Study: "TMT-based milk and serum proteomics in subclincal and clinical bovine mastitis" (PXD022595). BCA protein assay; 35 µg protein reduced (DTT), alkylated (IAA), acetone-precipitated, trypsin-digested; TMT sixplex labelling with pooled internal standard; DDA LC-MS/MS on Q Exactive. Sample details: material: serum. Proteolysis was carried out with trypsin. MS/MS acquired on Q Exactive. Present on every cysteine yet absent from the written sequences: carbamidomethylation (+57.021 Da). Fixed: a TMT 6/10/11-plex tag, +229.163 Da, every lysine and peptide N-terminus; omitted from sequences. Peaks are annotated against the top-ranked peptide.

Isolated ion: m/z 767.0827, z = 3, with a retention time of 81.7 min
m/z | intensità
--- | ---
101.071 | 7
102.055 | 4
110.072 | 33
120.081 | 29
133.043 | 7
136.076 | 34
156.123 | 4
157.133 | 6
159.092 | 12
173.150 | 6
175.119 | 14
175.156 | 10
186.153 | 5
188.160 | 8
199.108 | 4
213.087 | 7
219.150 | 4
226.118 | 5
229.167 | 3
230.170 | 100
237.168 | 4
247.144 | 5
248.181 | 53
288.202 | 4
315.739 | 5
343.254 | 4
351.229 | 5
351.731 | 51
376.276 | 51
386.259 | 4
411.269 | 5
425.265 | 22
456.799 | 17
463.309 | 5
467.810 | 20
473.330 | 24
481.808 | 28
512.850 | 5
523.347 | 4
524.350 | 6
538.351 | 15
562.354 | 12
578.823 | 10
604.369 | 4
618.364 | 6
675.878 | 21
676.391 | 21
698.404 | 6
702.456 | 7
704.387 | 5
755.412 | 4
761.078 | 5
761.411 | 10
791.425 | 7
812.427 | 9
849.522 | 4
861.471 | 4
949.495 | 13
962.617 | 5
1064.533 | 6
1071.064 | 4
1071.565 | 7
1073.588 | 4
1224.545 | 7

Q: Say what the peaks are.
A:
y1+ 376.276
y2+ 562.354
y3+ 676.391
y4+ 791.425
y6+ 949.495
y8+ 1224.545
b2+ 702.456
b2++ 351.731
b3+ 849.522
b3++ 425.265
b4++ 481.808
b5++ 538.351
b6++ 618.364
b7++ 675.878
b8++ 704.387
b10++ 812.427
prec-H2O+++ 761.078
prec-NH3+++ 761.411
immonium F 120.081
immonium C(cam) 133.043
immonium W 159.092
cleaved tag 230.170

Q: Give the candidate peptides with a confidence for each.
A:
#1 KN(deam)FLICDGTDNWK (0.99)